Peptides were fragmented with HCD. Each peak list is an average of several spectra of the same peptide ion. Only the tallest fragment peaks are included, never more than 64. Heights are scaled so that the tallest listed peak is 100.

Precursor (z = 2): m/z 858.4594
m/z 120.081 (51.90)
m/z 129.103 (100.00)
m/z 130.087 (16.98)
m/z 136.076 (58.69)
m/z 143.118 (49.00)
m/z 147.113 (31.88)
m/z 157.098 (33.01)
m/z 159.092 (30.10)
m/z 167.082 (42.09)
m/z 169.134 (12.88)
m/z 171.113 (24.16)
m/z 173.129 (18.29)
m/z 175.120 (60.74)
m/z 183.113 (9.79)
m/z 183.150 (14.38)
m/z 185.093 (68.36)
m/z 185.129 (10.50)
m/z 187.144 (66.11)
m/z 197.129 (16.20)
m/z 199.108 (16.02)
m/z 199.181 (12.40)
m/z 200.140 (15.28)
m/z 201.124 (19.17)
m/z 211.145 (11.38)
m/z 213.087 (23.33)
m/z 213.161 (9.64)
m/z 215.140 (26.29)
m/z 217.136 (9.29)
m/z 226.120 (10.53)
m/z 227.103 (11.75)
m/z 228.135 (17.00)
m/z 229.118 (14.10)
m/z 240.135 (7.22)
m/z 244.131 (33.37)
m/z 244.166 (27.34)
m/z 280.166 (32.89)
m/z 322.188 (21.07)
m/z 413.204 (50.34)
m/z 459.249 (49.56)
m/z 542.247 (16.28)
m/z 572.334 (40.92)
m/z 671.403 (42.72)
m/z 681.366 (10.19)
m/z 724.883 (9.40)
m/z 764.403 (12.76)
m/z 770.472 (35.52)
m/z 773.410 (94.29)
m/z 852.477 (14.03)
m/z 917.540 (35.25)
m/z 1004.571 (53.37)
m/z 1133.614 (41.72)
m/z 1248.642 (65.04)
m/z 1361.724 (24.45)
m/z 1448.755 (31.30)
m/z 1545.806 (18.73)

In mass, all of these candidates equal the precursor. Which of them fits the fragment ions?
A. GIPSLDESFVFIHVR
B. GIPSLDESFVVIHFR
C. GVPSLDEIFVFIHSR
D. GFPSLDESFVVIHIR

Best fit: B
Matched b and y fragment ions: 14 for A, 17 for B, 2 for C and 1 for D.

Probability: 0.99
Fragment assignments: 175.120 y1+ +R, 322.188 y2+ +F, 459.249 y3+ +H, 572.334 y4+ +I, 671.403 y5+ +V, 770.472 y6+ +V, 917.540 y7+ +F, 1004.571 y8+ +S, 1133.614 y9+ +E, 1248.642 y10+ +D, 1361.724 y11+ +L, 681.366 y11++, 1448.755 y12+ +S, 724.883 y12++, 1545.806 y13+ +P, 773.410 y13++, 171.113 b2+ +GI, 764.403 y13-H2O++, 143.118 a2+, 157.098 int. PS-CO, 167.082 int. PS-H2O, 173.129 int. SL-CO, 183.113 int. SL-H2O, 183.150 int. IP-CO, 185.093 int. PS, 201.124 int. SL, 211.145 int. IP, 213.161 int. VI, 229.118 int. LD, 413.204 int. PSLD, 542.247 int. PSLDE, 120.081 immonium F